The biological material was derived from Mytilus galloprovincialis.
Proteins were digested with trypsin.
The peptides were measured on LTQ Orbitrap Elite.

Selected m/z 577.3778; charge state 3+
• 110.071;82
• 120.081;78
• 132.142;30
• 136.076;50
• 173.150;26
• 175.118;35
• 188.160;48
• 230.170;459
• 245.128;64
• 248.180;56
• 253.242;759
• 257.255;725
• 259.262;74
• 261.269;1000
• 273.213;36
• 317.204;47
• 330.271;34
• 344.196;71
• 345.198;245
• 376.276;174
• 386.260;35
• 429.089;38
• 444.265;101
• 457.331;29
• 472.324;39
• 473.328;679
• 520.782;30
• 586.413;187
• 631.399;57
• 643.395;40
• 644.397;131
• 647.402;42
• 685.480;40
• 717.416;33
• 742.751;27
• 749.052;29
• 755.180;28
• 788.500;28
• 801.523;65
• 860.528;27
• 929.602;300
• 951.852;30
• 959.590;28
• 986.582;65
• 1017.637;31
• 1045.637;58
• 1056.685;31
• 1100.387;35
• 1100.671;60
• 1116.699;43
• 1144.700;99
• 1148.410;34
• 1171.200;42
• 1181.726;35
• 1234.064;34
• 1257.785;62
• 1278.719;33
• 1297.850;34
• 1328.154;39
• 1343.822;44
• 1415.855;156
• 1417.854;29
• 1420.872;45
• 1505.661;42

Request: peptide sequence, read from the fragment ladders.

The precursor ion at m/z 577.3778 carries charge 3+, so its neutral mass is 1729.112 Da.

y series, read from the C-terminus, starting from water plus a proton (19.018):
y1 376.276: +357.258 = K(+229.16)
y2 473.328: +97.052 = P
y3 586.413: +113.085 = L/I
y4 685.480: +99.067 = V
y6 929.602: +244.122 = possibly F + P, or L/I + M
Last y ion to whole peptide (MH+): 800.52 = a gap (residues unknown)

The b series goes from the N-terminus, and its starting value is a proton (1.007):
b1 345.198: +344.191 = D with the terminal +229.16
b2 444.265: +99.067 = V
b3 801.523: +357.258 = K(+229.16)
b5 1045.637: +244.114 = possibly F + P, or L/I + M

Reading, N- to C-terminus: (tmt)-DVK(tmt)(244.114 Da)VLPK(tmt) (unresolved stretches are given as masses). Each L may be isoleucine.

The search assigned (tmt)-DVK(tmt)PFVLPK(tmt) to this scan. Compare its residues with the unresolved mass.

PF weighs 244.121, for the gap of 244.114.
Whole peptide: calculated 1729.111 Da, measured 1729.112.

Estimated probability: 99%
Fragment assignments:
120.08: immonium F
230.17: cleaved tag
317.20: a1
344.20: int PFV
345.20: b1
376.28: y1
444.27: b2
473.33: y2
586.41: y3
685.48: y4
801.52: b3
929.60: y6
1045.64: b5